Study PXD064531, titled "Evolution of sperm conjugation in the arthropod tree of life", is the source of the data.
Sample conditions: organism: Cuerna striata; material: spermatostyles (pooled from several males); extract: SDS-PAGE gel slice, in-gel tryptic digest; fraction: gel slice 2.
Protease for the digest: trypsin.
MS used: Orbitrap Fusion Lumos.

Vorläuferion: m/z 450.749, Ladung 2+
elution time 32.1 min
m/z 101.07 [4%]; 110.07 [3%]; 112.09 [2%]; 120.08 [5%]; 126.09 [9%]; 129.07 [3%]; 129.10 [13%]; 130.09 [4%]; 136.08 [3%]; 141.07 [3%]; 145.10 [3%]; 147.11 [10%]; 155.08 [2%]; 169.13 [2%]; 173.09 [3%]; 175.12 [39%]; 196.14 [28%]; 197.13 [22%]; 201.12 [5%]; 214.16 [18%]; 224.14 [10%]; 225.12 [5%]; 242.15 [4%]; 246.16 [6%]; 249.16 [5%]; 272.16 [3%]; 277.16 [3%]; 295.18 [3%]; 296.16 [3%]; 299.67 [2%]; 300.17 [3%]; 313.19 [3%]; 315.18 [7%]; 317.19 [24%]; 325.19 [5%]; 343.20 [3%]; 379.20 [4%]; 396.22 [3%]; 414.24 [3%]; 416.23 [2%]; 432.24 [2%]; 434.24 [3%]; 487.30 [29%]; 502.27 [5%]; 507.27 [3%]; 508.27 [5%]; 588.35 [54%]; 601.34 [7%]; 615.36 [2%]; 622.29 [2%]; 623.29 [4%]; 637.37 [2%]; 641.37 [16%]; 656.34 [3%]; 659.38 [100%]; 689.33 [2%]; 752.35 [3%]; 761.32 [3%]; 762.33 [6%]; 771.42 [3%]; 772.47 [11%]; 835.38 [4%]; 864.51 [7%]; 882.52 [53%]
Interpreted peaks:
- 175.12: y1 +R
- 502.27: y4 +QAQ
- 601.34: y5 +V
- 272.16: a3
- 101.07: Imm-Q
- 112.09: Imm-R-NH3
Rank 1: GEIVQAQR
Certainty: probable
Mods: none
Theoretical neutral mass: 899.4825 Da
Explained intensity: 10%
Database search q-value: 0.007
Neutral mass: 899.483 Da
Stretches of unproven order: G1-I3, Q5-Q7